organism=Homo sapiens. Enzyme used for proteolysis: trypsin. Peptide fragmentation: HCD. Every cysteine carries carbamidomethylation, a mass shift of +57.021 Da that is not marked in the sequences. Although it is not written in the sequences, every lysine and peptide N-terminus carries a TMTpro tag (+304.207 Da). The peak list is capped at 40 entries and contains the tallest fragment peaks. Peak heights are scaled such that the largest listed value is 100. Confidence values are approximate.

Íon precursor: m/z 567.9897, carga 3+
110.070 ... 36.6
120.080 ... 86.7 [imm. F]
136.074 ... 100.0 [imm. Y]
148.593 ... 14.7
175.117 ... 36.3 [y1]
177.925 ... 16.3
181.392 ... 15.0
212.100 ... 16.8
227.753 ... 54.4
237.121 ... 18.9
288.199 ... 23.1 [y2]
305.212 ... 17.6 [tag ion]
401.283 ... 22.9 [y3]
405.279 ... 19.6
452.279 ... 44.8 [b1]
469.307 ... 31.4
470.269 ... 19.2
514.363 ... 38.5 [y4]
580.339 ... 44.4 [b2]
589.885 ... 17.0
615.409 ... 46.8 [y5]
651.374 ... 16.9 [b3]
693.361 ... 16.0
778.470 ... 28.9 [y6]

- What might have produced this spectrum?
  FQADGTYTLIIR [confident, 99%]

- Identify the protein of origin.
  26S proteasome non-ATPase regulatory subunit 3 (PSMD3, O43242), residues 386 to 397.